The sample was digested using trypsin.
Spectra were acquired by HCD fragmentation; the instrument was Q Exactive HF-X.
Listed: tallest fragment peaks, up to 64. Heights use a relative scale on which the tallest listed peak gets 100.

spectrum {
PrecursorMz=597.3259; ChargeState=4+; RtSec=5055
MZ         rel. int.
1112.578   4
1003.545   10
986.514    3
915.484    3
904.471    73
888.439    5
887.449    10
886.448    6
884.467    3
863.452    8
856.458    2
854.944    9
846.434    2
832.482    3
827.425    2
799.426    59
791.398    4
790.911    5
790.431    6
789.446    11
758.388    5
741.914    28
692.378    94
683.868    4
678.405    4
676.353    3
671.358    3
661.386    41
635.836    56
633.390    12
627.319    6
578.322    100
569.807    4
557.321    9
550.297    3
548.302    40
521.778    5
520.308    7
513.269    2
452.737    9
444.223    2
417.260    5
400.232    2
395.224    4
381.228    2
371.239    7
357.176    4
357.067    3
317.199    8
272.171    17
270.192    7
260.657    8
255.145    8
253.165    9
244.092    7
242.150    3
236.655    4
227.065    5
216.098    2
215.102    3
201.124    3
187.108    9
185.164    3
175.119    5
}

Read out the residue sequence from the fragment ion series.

The precursor ion (m/z 597.3259, charge 4+) has a neutral mass of 2385.274 Da.

Here is the y series, read from the C-terminus and starting from water plus a proton (19.018):
y1 175.119: +156.101 = R
y2 272.171: +97.052 = P
y3 371.239: +99.068 = V
y4 557.321: +186.082 = W
y5 671.358: +114.037 = N
y6 758.388: +87.030 = S
y7 886.448: +128.060 = Q
Spacing between the final y ion and MH+: 1499.83 = a gap, not read here

b series, read from the N-terminus, beginning at a proton (1.007):
b2 270.192: +269.185 = maybe L/I + R; order not shown
b3 417.260: +147.068 = F
b4 548.302: +131.042 = M
b5 661.386: +113.084 = L/I
b6 789.446: +128.060 = Q
b7 904.471: +115.025 = D
b8 1003.545: +99.074 = V

From b 1003.545, y 886.448 and the neutral mass: 497.30 = a gap, not read here

The steps fix <gap 269.185>FMLQDV<gap 497.30>QSNWVPR, where a mass stands for residues that they leave open. Each L may be isoleucine.

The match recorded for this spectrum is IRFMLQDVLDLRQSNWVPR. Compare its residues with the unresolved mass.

Gap 269.185 -> IR (269.185)
Gap 497.30 -> LDLR (497.296)
Its calculated mass is 2385.274 Da, and the precursor gives 2385.274.

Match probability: 99%
Assigned peaks: 175.119: y1, 272.171: y2, 371.239: y3, 557.321: y4, 671.358: y5, 758.388: y6, 886.448: y7, 521.778: y8 2+, 578.322: y9 2+, 635.836: y10 2+, 692.378: y11 2+, 741.914: y12 2+, 799.426: y13 2+, 863.452: y14 2+, 270.192: b2, 417.260: b3, 548.302: b4, 661.386: b5, 789.446: b6, 395.224: b6 2+, 904.471: b7, 452.737: b7 2+, 1003.545: b8, 915.484: b15 2+, 255.145: y2-NH3, 513.269: y8-NH3 2+, 569.807: y9-NH3 2+, 627.319: y10-NH3 2+, 683.868: y11-NH3 2+, 790.431: y13-H2O 2+, 790.911: y13-NH3 2+, 854.944: y14-NH3 2+, 253.165: b2-NH3, 400.232: b3-NH3, 887.449: b7-NH3, 444.223: b7-NH3 2+, 986.514: b8-NH3, 550.297: b9-NH3 2+, 520.308: a4, 633.390: a5, 187.108: internal DV-CO, 215.102: internal DV, 216.098: internal QS, 242.150: internal LQ, 244.092: internal QD, 357.176: internal LQD